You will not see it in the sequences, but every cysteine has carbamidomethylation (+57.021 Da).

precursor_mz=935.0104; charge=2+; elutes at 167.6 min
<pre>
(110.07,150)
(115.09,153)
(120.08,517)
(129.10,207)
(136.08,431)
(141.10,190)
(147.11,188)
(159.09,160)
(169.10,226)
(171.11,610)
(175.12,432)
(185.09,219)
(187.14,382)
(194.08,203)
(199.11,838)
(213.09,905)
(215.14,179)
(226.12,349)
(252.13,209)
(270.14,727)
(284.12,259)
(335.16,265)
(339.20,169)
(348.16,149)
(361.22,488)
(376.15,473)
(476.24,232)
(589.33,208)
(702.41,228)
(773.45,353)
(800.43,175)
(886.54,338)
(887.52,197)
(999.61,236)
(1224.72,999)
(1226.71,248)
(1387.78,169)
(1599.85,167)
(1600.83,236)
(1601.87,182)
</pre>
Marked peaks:
mz,ion
136.08,Y immonium
141.10,internal PA-CO
169.10,internal PA
171.11,a2
175.12,y1
185.09,internal PD-CO
199.11,b2
213.09,internal PD
226.12,internal PQ
252.13,b3-H2O
270.14,b3
284.12,internal APD
339.20,internal PQL
361.22,y3
376.15,internal PDY
476.24,y4
589.33,y5
702.41,y6
773.45,y7
800.43,y14^2
886.54,y8
999.61,y9
1224.72,y11
1387.78,y12
1599.85,y14
Ranking:
#1 TPAPDYPQLLALLDSVR | near certain, 99%
Modified residues: none; Elemental formula: C85H137N21O26; Monoisotopic mass: 1868.0044 Da; Error: +1.0 ppm; Share of listed intensity explained: 74%; Cleavages seen: 12 of 16; Precursor neutral mass: 1868.006 Da; Stretches of unproven order: T1-P2, P4-D5, P7-Q8, S15-V16

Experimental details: Cleaved with trypsin. Mass spectrometer: Q Exactive. Fragmentation method: HCD.